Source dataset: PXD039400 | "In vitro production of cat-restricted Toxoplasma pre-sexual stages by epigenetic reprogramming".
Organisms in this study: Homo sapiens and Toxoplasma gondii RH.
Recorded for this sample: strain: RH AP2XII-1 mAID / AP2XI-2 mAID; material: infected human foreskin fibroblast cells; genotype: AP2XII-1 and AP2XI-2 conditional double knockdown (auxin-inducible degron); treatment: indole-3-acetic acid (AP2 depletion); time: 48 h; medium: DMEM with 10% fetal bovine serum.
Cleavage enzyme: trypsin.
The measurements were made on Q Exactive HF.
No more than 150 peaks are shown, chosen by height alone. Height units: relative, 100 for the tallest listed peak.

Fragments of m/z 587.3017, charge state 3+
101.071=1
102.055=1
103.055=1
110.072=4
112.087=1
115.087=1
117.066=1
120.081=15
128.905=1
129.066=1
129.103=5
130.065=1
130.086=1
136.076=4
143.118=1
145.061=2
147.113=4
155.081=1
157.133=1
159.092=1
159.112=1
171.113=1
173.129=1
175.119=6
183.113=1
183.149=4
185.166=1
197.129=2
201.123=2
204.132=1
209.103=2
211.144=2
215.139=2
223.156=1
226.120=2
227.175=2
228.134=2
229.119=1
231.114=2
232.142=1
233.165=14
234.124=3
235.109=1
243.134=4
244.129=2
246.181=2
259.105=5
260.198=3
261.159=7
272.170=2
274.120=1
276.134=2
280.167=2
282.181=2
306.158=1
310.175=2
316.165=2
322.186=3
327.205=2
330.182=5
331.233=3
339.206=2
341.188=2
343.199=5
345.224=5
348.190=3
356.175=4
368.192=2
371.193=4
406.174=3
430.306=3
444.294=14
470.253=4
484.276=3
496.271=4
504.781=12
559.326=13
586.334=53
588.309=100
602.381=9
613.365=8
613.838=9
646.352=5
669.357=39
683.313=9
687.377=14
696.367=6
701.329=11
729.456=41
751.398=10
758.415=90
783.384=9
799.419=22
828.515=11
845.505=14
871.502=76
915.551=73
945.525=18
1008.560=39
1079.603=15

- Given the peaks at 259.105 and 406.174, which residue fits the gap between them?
  The step is 147.069; phenylalanine (F) has residue mass 147.068 and matches it.

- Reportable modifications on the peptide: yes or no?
  The answer is no.

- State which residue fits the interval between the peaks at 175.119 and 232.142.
  A gap of 57.023 fits glycine (G), residue mass 57.021.

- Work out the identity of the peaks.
  758.42: y7, 871.50: y8, 669.36: y6-H2O, 1008.56: y9, 799.42: y14-H2O 2+, 1079.60: y10, 120.08: imm F, 444.29: y4, 687.38: y6, 559.33: y5, 504.78: y9 2+, 751.40: y13 2+, 613.84: y11 2+, 175.12: y1, 345.22: y3, 259.11: b3, 356.18: internal-FAH, 496.27: y9-NH3 2+, 371.19: y7-NH3 2+, 110.07: imm H, 406.17: b4, 322.19: internal-AHL, 231.11: a3, 276.13: internal-FQ, 209.10: internal-AH, 145.06: b2, 280.17: y5 2+, 171.11: internal-LG, 143.12: internal-LG-CO, 232.14: y2, 117.07: a2, 101.07: imm Q, 112.09: imm R-NH3

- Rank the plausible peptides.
  SGNFQFAHLAQDVLGR
Estimated confidence: very high, 99%

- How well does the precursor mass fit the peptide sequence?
  Expected m/z 587.3007; deviation +1.8 ppm.

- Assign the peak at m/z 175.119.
  It is y1 at m/z 175.119: the last residue (R), charge 1+.